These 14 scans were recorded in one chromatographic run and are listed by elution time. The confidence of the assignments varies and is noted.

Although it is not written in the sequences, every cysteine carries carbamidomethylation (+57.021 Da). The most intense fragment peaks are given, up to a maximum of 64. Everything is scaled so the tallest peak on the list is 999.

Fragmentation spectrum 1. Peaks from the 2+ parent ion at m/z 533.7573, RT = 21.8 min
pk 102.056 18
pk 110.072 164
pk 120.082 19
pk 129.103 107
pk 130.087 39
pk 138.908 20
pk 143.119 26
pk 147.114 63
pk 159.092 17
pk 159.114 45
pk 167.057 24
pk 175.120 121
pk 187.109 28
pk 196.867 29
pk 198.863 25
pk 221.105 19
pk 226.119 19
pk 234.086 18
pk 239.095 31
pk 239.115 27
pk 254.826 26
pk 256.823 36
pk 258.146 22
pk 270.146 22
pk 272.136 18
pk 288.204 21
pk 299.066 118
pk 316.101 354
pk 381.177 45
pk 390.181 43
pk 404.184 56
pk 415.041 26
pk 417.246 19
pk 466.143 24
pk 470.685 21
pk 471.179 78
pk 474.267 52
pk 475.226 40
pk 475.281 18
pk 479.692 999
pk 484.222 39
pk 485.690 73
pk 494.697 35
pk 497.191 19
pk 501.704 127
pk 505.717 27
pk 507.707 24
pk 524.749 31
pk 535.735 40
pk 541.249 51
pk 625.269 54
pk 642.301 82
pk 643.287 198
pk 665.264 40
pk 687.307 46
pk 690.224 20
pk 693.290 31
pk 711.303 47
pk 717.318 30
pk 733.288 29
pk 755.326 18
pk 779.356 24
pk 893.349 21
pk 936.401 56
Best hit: VSTHTHNDR - 0.99
Mods: none; Bond coverage: 6 of 8; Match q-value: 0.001; Source protein: 2-isopropylmalate synthase (LEU4, Q5AB86); Position in protein: 263-271; Species: Candida albicans; Cleavage: one end was not made by the enzyme
Peak assignments: 175.120 y(1), 541.249 y(4), 642.301 y(5), 779.356 y(6), 390.181 y(6)++, 484.222 y(8)++, 187.109 b(2), 272.136 y(2)-H2O, 625.269 y(5)-NH3, 381.177 y(6)-H2O++, 270.146 b(3)-H2O, 159.114 a(2), 524.749 prec-H2O++, 110.072 immonium H

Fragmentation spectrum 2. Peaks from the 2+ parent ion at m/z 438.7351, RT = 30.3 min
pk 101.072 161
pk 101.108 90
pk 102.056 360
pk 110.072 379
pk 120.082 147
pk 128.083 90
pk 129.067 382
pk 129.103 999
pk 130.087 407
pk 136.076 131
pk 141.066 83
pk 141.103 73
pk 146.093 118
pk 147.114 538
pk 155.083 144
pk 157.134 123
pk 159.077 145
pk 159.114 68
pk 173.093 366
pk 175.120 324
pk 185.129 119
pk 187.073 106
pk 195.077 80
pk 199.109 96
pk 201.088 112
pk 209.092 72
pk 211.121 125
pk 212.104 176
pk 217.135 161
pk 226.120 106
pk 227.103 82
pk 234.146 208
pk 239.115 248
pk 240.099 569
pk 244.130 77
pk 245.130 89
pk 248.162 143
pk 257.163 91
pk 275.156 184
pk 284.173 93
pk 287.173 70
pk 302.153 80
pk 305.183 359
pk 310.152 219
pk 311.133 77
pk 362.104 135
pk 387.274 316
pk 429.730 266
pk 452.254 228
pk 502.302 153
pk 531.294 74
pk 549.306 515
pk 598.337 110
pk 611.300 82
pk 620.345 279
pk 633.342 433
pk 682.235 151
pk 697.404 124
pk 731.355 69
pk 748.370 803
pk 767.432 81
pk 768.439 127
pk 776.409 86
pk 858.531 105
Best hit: QQAPFGTK - 0.99
Mods: none; Bond coverage: 6 of 7; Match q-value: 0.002; Source protein: glutathione transferase (GTT11, A0A1D8PJR2); Position in protein: 129-136; Species: Candida albicans
Peak assignments: 147.114 y(1), 248.162 y(2), 305.183 y(3), 452.254 y(4), 549.306 y(5), 275.156 y(5)++, 620.345 y(6), 129.103 y(1)-H2O, 130.087 y(1)-NH3, 287.173 y(3)-H2O, 531.294 y(5)-H2O, 239.115 b(2)-H2O, 240.099 b(2)-NH3, 310.152 b(3)-H2O, 311.133 b(3)-NH3, 611.300 b(6)-H2O, 101.072 a(1), 429.730 prec-H2O++, 302.153 internal PFG, 101.108 immonium K, 120.082 immonium F

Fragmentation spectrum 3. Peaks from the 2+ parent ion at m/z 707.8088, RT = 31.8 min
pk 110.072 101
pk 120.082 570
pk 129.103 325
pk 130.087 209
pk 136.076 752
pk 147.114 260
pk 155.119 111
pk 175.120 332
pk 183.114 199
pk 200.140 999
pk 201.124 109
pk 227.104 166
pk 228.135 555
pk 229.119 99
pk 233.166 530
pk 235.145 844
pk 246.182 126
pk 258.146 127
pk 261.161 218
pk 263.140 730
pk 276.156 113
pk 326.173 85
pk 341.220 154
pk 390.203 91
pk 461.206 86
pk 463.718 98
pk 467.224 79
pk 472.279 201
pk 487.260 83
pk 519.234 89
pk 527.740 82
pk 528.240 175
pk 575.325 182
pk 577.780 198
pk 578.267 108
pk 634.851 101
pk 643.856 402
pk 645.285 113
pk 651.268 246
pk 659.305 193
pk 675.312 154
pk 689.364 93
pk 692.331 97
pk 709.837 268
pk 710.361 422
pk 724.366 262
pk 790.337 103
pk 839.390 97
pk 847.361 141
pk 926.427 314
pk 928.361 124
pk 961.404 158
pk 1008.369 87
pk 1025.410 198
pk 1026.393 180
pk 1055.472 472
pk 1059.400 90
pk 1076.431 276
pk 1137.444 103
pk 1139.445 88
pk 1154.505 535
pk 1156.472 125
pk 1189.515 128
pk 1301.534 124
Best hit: unidentified

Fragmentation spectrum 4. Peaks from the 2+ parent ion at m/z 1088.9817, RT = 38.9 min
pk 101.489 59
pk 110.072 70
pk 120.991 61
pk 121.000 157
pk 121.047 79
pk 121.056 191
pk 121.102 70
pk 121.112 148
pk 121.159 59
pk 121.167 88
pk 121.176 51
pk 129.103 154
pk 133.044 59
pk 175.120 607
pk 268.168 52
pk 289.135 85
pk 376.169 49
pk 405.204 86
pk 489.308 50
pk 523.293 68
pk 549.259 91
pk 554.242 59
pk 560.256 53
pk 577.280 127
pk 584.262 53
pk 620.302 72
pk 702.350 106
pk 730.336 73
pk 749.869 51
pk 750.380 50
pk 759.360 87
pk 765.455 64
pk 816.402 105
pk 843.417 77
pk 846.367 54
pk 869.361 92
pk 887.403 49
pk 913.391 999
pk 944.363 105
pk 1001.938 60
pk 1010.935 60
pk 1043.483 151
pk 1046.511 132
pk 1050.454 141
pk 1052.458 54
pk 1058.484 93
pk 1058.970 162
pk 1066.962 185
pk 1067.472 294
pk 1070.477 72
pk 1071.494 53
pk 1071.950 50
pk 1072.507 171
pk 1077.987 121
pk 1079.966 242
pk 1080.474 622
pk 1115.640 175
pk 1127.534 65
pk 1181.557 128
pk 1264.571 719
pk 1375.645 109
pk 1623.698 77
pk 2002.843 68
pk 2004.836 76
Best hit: no confident match

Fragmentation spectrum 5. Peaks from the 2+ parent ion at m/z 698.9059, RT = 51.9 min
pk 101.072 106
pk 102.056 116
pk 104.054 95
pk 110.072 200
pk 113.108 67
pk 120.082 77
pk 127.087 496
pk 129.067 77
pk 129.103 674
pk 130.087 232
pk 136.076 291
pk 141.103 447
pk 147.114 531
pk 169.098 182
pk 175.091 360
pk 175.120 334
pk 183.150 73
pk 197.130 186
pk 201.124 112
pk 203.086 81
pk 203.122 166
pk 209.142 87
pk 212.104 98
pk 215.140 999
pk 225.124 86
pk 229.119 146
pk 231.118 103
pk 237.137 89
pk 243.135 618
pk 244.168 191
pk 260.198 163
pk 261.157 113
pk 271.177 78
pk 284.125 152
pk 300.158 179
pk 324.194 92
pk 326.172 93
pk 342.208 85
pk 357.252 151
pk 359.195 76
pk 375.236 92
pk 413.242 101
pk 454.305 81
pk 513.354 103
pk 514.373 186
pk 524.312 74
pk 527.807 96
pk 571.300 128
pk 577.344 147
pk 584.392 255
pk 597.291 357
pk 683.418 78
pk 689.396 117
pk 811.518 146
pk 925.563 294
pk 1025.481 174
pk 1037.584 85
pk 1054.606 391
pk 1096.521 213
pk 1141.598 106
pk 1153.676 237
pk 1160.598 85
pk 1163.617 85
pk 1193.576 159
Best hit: EIVENNIARPLK selected as M+1 - 0.99
Mods: none; Bond coverage: 9 of 11; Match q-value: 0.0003
Peak assignments: 147.114 y(1), 260.198 y(2), 357.252 y(3), 513.354 y(4), 584.392 y(5), 811.518 y(7), 925.563 y(8), 1054.606 y(9), 527.807 y(9)++, 1153.676 y(10), 577.344 y(10)++, 243.135 b(2), 342.208 b(3), 129.103 y(1)-H2O, 130.087 y(1)-NH3, 1037.584 y(9)-NH3, 225.124 b(2)-H2O, 324.194 b(3)-H2O, 102.056 a(1), 215.140 a(2), 689.396 prec-H2O++, 201.124 internal VE-CO, 229.119 internal VE

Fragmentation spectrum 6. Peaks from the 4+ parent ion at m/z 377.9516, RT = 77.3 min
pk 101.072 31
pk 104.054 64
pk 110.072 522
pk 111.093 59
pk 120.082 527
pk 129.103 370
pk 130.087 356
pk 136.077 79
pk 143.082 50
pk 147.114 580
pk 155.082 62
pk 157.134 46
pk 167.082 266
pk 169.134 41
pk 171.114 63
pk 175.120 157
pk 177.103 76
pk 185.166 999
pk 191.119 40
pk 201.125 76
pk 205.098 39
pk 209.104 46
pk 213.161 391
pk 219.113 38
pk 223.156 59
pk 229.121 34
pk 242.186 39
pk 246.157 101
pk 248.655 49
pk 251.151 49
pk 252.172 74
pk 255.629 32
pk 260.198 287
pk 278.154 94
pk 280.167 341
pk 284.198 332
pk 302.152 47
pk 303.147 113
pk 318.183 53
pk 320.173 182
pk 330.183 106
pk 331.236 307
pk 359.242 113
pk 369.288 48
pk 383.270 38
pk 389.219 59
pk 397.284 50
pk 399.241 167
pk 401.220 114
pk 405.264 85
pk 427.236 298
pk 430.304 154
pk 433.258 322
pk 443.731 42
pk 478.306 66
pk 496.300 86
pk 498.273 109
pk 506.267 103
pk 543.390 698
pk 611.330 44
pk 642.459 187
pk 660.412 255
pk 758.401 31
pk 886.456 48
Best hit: PGFAHLGAFDHIAR - 0.99
Mods: none; Bond coverage: 10 of 13; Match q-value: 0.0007; Source protein: Nuc2p (NUC2, Q5AH07); Position in protein: 442-455; Species: Candida albicans; Cleavage: one end was not made by the enzyme
Peak assignments: 175.120 y(1), 246.157 y(2), 359.242 y(3), 496.300 y(4), 248.655 y(4)++, 611.330 y(5), 758.401 y(6), 886.456 y(8), 443.731 y(8)++, 155.082 b(2), 302.152 b(3), 255.629 b(5)++, 110.072 immonium H, 120.082 immonium F

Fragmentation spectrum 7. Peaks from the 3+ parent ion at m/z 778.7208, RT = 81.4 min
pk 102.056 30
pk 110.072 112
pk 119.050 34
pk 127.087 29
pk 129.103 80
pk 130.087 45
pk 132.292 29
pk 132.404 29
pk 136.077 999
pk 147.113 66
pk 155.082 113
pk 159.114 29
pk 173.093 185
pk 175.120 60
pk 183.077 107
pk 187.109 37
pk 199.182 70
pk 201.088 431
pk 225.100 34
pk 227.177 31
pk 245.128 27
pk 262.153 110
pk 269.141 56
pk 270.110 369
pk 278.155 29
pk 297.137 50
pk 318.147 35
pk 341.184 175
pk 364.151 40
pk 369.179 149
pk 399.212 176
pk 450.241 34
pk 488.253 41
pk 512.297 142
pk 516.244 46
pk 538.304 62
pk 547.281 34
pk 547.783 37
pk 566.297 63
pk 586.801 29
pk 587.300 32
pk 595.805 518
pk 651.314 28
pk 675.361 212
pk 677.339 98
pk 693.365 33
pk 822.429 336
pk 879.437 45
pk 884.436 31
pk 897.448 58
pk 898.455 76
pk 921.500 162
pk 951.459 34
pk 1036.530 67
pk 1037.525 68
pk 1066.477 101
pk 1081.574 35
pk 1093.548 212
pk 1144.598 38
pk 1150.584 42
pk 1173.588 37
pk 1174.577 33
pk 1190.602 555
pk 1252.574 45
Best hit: ILDSHPFSIASVDEEDKTAMK selected as M+1 - 0.99
Mods: none; Bond coverage: 10 of 20; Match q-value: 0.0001; Source protein: ferric-chelate reductase (NADPH) (CAALFM_C700430WA, A0A1D8PQM2); Position in protein: 356-376; Species: Candida albicans
Peak assignments: 147.113 y(1), 278.155 y(2), 450.241 y(4), 693.365 y(6), 951.459 y(8), 1066.477 y(9), 1252.574 y(11), 884.436 y(16)++, 227.177 b(2), 566.297 b(5), 897.448 b(8), 1081.574 b(10), 129.103 y(1)-H2O, 130.087 y(1)-NH3, 675.361 y(6)-H2O, 879.437 b(8)-H2O, 1150.584 b(11)-H2O, 199.182 a(2), 538.304 a(5), 102.056 immonium E, 110.072 immonium H, 898.455 b(8) M+1

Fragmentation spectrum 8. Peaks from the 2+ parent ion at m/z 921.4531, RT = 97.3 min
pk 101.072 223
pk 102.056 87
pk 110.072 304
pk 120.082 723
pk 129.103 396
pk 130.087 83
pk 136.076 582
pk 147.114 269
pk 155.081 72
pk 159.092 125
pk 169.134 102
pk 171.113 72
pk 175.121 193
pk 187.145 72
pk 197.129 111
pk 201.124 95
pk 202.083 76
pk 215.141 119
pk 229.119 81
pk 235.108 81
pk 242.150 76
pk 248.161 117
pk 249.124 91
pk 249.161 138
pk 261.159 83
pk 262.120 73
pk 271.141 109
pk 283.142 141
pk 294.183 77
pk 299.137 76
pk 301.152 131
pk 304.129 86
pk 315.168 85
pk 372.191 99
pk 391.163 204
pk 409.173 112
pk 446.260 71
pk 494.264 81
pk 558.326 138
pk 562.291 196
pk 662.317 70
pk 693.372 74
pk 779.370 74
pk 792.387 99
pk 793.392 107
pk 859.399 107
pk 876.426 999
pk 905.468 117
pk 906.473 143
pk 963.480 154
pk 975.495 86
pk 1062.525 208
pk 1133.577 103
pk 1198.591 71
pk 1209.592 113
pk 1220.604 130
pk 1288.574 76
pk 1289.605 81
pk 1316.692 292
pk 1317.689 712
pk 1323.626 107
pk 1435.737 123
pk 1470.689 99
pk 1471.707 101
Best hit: ATQAFNFSVPPEYQSR - 0.99
Mods: none; Bond coverage: 10 of 15; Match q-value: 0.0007; Source protein: Aconitate hydratase, mitochondrial (ACO2, A0A1D8PT27); Position in protein: 18-33; Species: Candida albicans; Cleavage: one end was not made by the enzyme
Peak assignments: 175.121 y(1), 779.370 y(6), 876.426 y(7), 975.495 y(8), 1062.525 y(9), 1209.592 y(10), 1323.626 y(11), 662.317 y(11)++, 1470.689 y(12), 301.152 b(3), 372.191 b(4), 1289.605 b(12), 859.399 y(7)-NH3, 155.081 b(2)-H2O, 283.142 b(3)-H2O, 294.183 internal VPP, 101.072 immonium Q, 102.056 immonium E, 120.082 immonium F, 136.076 immonium Y

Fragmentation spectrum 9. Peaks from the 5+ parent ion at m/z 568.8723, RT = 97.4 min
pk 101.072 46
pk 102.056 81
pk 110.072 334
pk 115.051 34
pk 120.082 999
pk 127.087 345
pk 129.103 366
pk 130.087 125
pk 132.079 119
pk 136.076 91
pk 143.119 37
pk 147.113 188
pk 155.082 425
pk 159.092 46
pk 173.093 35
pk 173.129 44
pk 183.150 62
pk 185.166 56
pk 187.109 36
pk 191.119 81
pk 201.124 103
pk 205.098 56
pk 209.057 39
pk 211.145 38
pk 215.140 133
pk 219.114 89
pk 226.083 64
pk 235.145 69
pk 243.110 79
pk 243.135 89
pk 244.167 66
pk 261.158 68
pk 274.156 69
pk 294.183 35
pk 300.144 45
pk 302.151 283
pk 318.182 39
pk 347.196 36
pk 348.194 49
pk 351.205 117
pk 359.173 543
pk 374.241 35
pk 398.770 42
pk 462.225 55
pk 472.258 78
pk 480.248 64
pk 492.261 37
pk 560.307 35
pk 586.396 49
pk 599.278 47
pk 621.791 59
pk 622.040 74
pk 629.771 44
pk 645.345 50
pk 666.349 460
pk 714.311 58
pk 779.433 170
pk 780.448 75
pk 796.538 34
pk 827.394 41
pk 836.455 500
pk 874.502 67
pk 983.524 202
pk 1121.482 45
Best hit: NQISEFRDDELEHLNTALDHDAEK selected as M+1 - 0.90
Mods: none; Bond coverage: 7 of 23; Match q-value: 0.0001; Source protein: 5-demethoxyubiquinone hydroxylase, mitochondrial (COQ7, A0A1D8PN46); Position in protein: 198-221; Species: Candida albicans
Peak assignments: 147.113 y(1), 347.196 y(3), 462.225 y(4), 599.278 y(5), 300.144 y(5)++, 714.311 y(6), 827.394 y(7), 243.110 b(2), 129.103 y(1)-H2O, 130.087 y(1)-NH3, 226.083 b(2)-NH3, 101.072 immonium Q, 102.056 immonium E, 110.072 immonium H, 120.082 immonium F

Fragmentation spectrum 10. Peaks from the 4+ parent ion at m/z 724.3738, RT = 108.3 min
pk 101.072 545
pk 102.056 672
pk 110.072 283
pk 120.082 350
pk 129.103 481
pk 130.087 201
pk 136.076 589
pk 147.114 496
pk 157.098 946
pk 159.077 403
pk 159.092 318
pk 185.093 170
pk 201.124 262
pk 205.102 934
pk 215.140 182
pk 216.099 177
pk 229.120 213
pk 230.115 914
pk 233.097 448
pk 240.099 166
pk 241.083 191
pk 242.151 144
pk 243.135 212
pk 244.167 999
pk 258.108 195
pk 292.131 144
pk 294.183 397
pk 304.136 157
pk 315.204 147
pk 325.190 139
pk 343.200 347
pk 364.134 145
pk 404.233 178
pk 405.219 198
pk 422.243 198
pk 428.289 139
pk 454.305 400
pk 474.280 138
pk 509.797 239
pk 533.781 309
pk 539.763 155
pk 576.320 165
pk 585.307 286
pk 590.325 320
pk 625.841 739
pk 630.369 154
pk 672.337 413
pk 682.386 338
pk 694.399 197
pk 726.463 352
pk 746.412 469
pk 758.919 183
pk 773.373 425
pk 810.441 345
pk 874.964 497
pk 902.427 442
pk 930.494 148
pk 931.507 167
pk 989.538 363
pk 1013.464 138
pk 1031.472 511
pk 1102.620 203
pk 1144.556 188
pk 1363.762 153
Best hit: TMAASLRPTHLAIQQELEETSYQFK selected as M+2 - 0.99
Mods: none; Bond coverage: 16 of 24; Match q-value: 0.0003; Source protein: dynamin GTPase (MGM1, Q5AFB7); Position in protein: 488-512; Species: Candida albicans
Peak assignments: 147.114 y(1), 294.183 y(2), 422.243 y(3), 585.307 y(4), 672.337 y(5), 902.427 y(7), 1031.472 y(8), 1144.556 y(9), 233.097 b(2), 304.136 b(3), 533.781 b(10)++, 590.325 b(11)++, 625.841 b(12)++, 1363.762 b(13), 682.386 b(13)++, 746.412 b(14)++, 810.441 b(15)++, 874.964 b(16)++, 931.507 b(17)++, 129.103 y(1)-H2O, 130.087 y(1)-NH3, 404.233 y(3)-H2O, 405.219 y(3)-NH3, 1013.464 y(8)-H2O, 205.102 a(2), 159.077 internal AS, 201.124 internal SL, 215.140 internal EL-CO, 230.115 internal AAS, 240.099 internal QE-H2O, 242.151 internal IQ, 243.135 internal EL, 258.108 internal QE, 292.131 internal YQ, 343.200 internal AASL, 101.072 immonium Q, 102.056 immonium E, 110.072 immonium H, 120.082 immonium F, 136.076 immonium Y

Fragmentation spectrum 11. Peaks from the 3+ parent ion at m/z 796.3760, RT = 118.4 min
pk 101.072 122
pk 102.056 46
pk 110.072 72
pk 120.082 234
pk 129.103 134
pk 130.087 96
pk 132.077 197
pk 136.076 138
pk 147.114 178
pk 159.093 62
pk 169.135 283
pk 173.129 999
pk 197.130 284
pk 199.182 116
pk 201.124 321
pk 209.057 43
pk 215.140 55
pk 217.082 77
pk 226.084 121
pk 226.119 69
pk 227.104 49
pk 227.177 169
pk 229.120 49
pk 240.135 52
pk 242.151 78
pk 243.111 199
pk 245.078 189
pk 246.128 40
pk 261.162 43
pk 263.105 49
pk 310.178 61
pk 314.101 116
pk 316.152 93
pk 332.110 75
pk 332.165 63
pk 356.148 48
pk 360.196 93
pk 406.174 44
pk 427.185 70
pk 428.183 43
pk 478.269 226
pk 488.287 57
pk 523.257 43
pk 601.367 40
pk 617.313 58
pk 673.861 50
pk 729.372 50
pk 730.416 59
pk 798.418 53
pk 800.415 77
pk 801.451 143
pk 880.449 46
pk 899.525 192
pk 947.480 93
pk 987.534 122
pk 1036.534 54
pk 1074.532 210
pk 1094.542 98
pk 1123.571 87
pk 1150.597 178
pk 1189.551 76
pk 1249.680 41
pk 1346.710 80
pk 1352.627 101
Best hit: SLDESLFDEQQFFANHPAYK selected as M+1 - 0.90
Mods: none; Bond coverage: 9 of 19; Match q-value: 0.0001; Source protein: dynamin GTPase (DNM1, A0A1D8PKC9); Position in protein: 294-313; Species: Candida albicans
Peak assignments: 147.114 y(1), 310.178 y(2), 478.269 y(4), 729.372 y(6), 800.415 y(7), 947.480 y(8), 1094.542 y(9), 201.124 b(2), 316.152 b(3), 129.103 y(1)-H2O, 130.087 y(1)-NH3, 427.185 b(4)-H2O, 173.129 a(2), 314.101 internal DES-H2O, 332.110 internal DES, 332.165 internal PAY, 101.072 immonium Q, 102.056 immonium E, 110.072 immonium H, 120.082 immonium F, 136.076 immonium Y

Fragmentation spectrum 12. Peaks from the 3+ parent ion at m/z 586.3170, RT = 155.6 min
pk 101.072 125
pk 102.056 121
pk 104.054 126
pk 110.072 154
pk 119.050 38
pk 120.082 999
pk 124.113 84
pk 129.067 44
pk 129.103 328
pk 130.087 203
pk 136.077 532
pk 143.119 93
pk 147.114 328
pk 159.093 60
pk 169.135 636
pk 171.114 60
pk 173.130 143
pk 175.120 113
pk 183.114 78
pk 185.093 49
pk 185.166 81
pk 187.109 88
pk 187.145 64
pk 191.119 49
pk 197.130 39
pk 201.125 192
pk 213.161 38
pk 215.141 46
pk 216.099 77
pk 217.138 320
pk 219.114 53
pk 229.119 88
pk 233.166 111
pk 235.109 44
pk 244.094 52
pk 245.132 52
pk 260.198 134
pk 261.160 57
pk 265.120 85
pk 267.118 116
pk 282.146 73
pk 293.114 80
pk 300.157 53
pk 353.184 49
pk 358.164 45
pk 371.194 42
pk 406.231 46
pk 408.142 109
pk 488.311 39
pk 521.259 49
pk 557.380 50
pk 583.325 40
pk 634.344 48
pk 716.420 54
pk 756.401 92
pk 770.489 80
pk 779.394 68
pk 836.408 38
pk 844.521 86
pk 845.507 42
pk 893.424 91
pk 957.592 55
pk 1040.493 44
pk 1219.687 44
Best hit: LMYEDFLKDIEVLK selected as M+1 - 0.99
Mods: none; Bond coverage: 8 of 13; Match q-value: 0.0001; Source protein: cAMP-dependent protein kinase regulatory subunit (BCY1, Q9HEW1); Position in protein: 327-340; Species: Candida albicans
Peak assignments: 147.114 y(1), 260.198 y(2), 488.311 y(4), 716.420 y(6), 844.521 y(7), 957.592 y(8), 1219.687 y(10), 756.401 y(12)++, 245.132 b(2), 1040.493 b(8), 129.103 y(1)-H2O, 130.087 y(1)-NH3, 217.138 a(2), 185.166 internal VL-CO, 201.125 internal DI-CO, 213.161 internal VL, 229.119 internal DI, 233.166 internal FL-CO, 261.160 internal FL, 265.120 internal YE-CO, 293.114 internal YE, 358.164 internal DIE, 408.142 internal YED, 102.056 immonium E, 104.054 immonium M, 120.082 immonium F, 136.077 immonium Y

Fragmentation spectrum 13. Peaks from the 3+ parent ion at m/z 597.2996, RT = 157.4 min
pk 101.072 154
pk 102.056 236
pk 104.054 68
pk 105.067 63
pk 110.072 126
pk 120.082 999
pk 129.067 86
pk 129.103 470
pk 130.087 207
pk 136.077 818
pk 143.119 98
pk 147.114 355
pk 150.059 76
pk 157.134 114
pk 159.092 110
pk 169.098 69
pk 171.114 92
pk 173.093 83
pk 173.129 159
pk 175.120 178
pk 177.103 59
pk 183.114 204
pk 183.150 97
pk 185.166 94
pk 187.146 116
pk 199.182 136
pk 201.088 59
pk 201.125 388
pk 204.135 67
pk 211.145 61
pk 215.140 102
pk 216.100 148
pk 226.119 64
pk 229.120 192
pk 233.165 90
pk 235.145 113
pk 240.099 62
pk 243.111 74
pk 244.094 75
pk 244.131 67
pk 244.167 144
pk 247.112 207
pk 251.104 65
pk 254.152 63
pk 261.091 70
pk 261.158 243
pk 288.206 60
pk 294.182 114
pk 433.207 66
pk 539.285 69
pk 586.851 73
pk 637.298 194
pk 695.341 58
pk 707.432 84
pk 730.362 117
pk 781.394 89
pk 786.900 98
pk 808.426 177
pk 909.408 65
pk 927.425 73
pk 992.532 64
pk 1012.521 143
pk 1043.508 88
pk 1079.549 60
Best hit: no reliable match

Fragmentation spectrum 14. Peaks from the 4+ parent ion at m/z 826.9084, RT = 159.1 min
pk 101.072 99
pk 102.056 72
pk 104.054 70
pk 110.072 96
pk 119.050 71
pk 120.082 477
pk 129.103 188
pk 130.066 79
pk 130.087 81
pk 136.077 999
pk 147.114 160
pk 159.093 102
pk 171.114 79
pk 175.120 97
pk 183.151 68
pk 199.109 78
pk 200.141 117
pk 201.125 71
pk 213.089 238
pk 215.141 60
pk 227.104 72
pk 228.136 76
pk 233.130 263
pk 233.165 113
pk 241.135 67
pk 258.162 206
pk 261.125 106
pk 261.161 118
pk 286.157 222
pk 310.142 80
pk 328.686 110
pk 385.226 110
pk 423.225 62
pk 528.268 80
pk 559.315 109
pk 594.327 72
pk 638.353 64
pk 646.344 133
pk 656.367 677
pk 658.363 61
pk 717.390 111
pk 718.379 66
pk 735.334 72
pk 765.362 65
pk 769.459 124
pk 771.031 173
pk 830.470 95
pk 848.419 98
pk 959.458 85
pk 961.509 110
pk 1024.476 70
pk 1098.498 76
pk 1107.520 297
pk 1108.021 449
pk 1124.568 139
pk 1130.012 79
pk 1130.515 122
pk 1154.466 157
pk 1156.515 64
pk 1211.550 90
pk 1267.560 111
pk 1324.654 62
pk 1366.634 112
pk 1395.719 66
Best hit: ITIHEIMEDEWFKQDMPDYLLPPDLSK selected as M+1 - 0.85
Mods: none; Bond coverage: 8 of 26; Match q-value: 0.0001; Source protein: Carbon catabolite-derepressing protein kinase (SNF1, A0A1D8PN61); Position in protein: 293-319; Species: Candida albicans
Peak assignments: 147.114 y(1), 559.315 y(5), 656.367 y(6), 328.686 y(6)++, 769.459 y(7), 385.226 y(7)++, 215.141 b(2), 594.327 b(5), 1211.550 b(10), 1130.012 b(18)++, 129.103 y(1)-H2O, 130.087 y(1)-NH3, 638.353 y(6)-H2O, 310.142 internal PPD, 423.225 internal LPPD, 101.072 immonium Q, 102.056 immonium E, 104.054 immonium M, 110.072 immonium H, 120.082 immonium F, 136.077 immonium Y, 159.093 immonium W, 1130.515 b(18)++ M+1

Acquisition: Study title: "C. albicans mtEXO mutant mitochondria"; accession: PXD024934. Species sampled: Candida albicans. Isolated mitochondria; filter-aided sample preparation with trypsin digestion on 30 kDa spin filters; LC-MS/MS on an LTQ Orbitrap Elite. Proteins were cut into peptides with trypsin. The instrument in this experiment was LTQ Orbitrap Elite; ions were fragmented by HCD.